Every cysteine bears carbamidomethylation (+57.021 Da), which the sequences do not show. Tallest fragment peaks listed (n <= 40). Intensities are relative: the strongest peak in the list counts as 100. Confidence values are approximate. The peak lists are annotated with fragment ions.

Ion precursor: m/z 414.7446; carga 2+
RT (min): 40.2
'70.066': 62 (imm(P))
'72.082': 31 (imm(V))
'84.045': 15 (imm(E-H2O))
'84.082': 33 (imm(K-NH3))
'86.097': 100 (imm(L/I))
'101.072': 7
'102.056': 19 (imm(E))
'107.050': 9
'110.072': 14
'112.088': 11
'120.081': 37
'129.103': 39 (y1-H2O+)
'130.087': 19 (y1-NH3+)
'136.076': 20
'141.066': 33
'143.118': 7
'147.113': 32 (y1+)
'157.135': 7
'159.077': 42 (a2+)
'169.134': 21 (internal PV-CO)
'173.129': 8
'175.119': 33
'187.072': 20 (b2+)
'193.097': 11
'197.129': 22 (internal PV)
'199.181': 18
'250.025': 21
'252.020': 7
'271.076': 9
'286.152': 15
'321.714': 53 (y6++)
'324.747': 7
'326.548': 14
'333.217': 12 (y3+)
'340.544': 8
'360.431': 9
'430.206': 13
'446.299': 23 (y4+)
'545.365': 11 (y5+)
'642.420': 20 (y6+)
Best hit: GEPVISVK 0.99
Modifications: none | Chemical formula: C37H65N9O12 | Calculated monoisotopic mass: 827.4753 Da | Share of listed intensity explained: 64% | Cleavages seen: 5 of 7 | From protein: Scaffold attachment factor B2 (SAFB2, Q14151) | Species: Homo sapiens

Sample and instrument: Species: Homo sapiens. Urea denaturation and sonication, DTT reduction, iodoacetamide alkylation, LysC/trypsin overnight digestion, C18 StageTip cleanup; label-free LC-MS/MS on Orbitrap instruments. The sample: time: 7 h; method: label-free. The protease here was trypsin. Ions fragmented via HCD.